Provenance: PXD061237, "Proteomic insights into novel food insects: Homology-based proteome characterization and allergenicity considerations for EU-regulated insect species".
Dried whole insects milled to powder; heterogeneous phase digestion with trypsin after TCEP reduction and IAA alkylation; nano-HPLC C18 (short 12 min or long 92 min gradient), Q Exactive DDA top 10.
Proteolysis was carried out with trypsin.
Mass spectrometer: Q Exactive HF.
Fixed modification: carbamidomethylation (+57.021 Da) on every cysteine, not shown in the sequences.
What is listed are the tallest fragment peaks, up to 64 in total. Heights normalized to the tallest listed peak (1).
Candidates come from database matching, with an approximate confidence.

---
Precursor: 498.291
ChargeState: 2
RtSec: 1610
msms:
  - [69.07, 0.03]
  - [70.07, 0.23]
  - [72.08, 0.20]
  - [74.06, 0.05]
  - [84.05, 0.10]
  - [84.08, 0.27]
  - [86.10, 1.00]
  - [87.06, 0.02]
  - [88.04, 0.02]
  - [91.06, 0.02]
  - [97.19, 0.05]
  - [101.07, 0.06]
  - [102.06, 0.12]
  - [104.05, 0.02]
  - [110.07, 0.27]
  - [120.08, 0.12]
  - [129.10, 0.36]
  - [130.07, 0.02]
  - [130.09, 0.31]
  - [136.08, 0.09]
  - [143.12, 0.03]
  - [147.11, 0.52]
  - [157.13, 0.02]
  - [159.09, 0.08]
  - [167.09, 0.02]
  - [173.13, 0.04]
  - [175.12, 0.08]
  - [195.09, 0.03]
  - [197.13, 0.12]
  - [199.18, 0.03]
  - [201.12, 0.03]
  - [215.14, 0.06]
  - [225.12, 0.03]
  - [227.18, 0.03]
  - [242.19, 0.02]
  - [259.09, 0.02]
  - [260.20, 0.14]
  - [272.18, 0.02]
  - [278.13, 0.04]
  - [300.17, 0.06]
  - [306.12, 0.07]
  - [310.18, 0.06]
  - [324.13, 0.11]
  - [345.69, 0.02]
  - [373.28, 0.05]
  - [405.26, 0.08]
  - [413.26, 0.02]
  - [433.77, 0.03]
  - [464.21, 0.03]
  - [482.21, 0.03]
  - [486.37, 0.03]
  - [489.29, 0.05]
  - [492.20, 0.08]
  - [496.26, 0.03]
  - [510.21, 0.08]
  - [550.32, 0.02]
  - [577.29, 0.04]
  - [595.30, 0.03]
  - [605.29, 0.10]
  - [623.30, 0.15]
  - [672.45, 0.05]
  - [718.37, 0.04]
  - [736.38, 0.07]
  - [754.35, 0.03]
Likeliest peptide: EGHWIIIK [0.99]
Formula: C48H74N12O11 | Monoisotopic mass: 994.5600 Da | Bond coverage: 7 of 7 | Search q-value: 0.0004 | Neutral mass: 994.567 Da | Residues whose order the peaks leave open: none
Labelled peaks: imm E-H2O at 84.05 | imm K-NH3 at 84.08 | imm L/I at 86.10 | a1+ at 102.06 | imm H at 110.07 | y1-H2O+ at 129.10 | y1-NH3+ at 130.09 | y1+ at 147.11 | imm W at 159.09 | internal-GH-CO at 167.09 | internal-GH at 195.09 | internal-II-CO at 199.18 | internal-II at 227.18 | y2-H2O+ at 242.19 | y2+ at 260.20 | internal-WI-CO at 272.18 | internal-WI at 300.17 | b3-H2O+ at 306.12 | b3+ at 324.13 | y3+ at 373.28 | y6++ at 405.26 | internal-WII at 413.26 | y7++ at 433.77 | a4+ at 482.21 | y4+ at 486.37 | prec-H2O++ at 489.29 | b4-H2O+ at 492.20 | b4+ at 510.21 | internal-HWII at 550.32 | a5+ at 595.30 | b5-H2O+ at 605.29 | b5+ at 623.30 | y5+ at 672.45 | b6-H2O+ at 718.37 | b6+ at 736.38